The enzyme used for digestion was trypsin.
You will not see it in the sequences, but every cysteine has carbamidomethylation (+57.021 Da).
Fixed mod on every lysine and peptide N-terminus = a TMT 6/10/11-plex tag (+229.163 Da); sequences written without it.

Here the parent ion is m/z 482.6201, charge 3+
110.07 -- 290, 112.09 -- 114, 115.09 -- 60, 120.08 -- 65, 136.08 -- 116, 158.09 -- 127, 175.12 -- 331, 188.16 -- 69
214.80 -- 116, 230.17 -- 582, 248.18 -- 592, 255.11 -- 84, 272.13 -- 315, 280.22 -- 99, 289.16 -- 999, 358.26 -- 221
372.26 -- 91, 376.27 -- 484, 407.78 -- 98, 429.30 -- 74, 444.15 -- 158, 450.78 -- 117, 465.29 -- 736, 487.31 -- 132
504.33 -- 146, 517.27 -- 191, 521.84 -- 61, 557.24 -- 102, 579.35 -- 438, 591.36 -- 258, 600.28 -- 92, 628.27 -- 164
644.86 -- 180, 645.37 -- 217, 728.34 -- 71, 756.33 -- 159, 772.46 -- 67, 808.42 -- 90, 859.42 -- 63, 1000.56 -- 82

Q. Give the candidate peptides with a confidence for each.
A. KGVADLDNR (firm, 99%)

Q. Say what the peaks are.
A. y1 (175.12) | y2 (289.16) | y4 (517.27) | y8 (859.42) | b3^2+ (372.26) | b4^2+ (407.78) | b5^2+ (465.29) | b6^2+ (521.84) | b7^2+ (579.35) | y1-NH3 (158.09) | y2-NH3 (272.13) | immonium R-NH3 (112.09) | whole tag (230.17)

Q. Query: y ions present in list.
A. y1, y2, y4 and y8.

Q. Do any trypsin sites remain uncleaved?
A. The count is 1, after K1.